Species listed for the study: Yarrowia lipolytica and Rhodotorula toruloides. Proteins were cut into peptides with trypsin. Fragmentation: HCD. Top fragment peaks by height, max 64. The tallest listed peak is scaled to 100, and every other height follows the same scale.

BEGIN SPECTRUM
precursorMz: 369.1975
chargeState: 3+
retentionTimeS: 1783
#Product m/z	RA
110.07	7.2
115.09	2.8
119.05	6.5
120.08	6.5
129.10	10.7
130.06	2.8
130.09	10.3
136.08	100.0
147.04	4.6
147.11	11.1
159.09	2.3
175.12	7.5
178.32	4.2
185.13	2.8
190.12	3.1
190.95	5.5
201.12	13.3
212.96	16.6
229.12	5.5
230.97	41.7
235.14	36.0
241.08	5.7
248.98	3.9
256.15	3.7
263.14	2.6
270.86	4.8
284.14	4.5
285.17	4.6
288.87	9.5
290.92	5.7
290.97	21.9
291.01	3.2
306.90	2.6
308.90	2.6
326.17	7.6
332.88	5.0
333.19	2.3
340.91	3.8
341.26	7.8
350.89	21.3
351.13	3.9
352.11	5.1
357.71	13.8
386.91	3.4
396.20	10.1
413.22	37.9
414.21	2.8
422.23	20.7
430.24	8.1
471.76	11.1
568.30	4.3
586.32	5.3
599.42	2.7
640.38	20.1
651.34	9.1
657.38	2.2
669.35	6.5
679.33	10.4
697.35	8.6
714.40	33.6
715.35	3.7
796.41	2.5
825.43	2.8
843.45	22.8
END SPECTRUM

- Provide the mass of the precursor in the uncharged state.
  Result 1104.571 Da; calc: (m/z − 1.00728) × 3.

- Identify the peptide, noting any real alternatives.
  1. YVEGARPWK [high, 99%]

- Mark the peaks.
  129.10 -> y1-H2O, 130.09 -> y1-NH3, 136.08 -> immonium Y, 147.11 -> y1, 159.09 -> immonium W, 201.12 -> int. VE-CO, 229.12 -> int. VE, 235.14 -> a2, 256.15 -> int. PW-CO, 263.14 -> b2, 284.14 -> int. PW, 285.17 -> y4-NH3++, 333.19 -> y2, 357.71 -> y6++, 413.22 -> y3-NH3, 414.21 -> int. EGAR, 422.23 -> y7++, 430.24 -> y3, 471.76 -> y8++, 657.38 -> y5, 714.40 -> y6, 825.43 -> y7-H2O, 843.45 -> y7